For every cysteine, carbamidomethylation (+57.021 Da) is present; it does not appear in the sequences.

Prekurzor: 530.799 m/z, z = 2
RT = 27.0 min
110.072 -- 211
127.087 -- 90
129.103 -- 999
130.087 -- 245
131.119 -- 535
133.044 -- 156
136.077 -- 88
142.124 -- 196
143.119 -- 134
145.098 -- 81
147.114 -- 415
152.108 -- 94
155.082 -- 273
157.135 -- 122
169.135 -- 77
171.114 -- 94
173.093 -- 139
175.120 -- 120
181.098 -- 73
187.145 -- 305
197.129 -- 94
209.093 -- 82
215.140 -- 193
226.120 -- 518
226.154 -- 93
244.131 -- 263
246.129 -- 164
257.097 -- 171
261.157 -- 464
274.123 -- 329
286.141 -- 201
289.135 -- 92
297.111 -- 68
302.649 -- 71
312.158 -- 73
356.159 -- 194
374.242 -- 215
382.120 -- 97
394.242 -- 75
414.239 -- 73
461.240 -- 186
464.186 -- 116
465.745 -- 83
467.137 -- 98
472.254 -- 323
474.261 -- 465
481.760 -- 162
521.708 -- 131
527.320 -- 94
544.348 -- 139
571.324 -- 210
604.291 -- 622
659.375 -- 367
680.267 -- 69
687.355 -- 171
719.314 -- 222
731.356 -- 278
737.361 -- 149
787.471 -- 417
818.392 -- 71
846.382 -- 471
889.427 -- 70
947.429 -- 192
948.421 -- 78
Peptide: LCKDAVLNK 99%
Formula: C45H81N13O14S | Calculated monoisotopic mass: 1059.5747 Da | Explained intensity: 37% | Protein: UDP-glucuronosyltransferase 2B15 (UGT2B15, P54855) | Protein positions: 127-135 | Residues whose order the peaks leave open: L1-C2, A5-V6
Assigned peaks:
110.072 -- 211 ?
127.087 -- 90 ?
129.103 -- 999 y1-H2O
130.087 -- 245 y1-NH3
131.119 -- 535 ?
133.044 -- 156 Imm-C(cam)
136.077 -- 88 ?
142.124 -- 196 ?
143.119 -- 134 ?
145.098 -- 81 ?
147.114 -- 415 y1
152.108 -- 94 ?
155.082 -- 273 ?
157.135 -- 122 ?
169.135 -- 77 ?
171.114 -- 94 ?
173.093 -- 139 ?
175.120 -- 120 ?
181.098 -- 73 ?
187.145 -- 305 ?
197.129 -- 94 ?
209.093 -- 82 ?
215.140 -- 193 ?
226.120 -- 518 ?
226.154 -- 93 ?
244.131 -- 263 y2-NH3
246.129 -- 164 a2
257.097 -- 171 ?
261.157 -- 464 y2
274.123 -- 329 b2
286.141 -- 201 internal DAV
289.135 -- 92 ?
297.111 -- 68 ?
302.649 -- 71 ?
312.158 -- 73 ?
356.159 -- 194 ?
374.242 -- 215 y3
382.120 -- 97 ?
394.242 -- 75 y7^2+
414.239 -- 73 internal KDAV
461.240 -- 186 ?
464.186 -- 116 ?
465.745 -- 83 y8-NH3^2+
467.137 -- 98 ?
472.254 -- 323 ?
474.261 -- 465 ?
481.760 -- 162 ?
521.708 -- 131 ?
527.320 -- 94 y5-NH3
544.348 -- 139 y5
571.324 -- 210 ?
604.291 -- 622 ?
659.375 -- 367 y6
680.267 -- 69 ?
687.355 -- 171 b6
719.314 -- 222 ?
731.356 -- 278 ?
737.361 -- 149 ?
787.471 -- 417 y7
818.392 -- 71 ?
846.382 -- 471 ?
889.427 -- 70 ?
947.429 -- 192 ?
948.421 -- 78 ?

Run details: This sample is of Homo sapiens origin. Recorded for this sample: method: Q Exactive, LC-MS/MS. The peptides result from digestion with trypsin. Fragmentation was done with HCD.